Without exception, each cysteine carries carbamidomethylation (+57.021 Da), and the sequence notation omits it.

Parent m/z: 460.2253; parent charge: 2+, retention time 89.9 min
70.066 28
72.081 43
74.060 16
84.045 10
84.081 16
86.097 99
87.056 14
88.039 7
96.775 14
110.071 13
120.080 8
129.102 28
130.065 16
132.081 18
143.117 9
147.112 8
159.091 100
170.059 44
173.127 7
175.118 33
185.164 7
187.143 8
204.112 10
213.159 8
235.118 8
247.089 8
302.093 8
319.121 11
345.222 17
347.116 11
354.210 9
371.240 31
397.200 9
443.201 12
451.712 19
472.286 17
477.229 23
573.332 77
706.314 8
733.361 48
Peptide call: WCTTPVR 99%
PTMs: only the fixed ones; Chemical formula: C40H62N12O11S; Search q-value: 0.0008; Observed mass: 918.436 Da
Marked peaks: imm(W) (159.091); y5 (573.332); y6 (733.361); imm(V) (72.081); y1 (175.118); y3 (371.240); imm(P) (70.066); prec-NH3 2+ (451.712); y4 (472.286); imm(T) (74.060); a2 (319.121); b2 (347.116); y3-NH3 (354.210)

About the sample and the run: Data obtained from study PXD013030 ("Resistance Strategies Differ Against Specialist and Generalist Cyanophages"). Protease used: trypsin. Tandem mass spectra were obtained on Q Exactive by means of HCD fragmentation.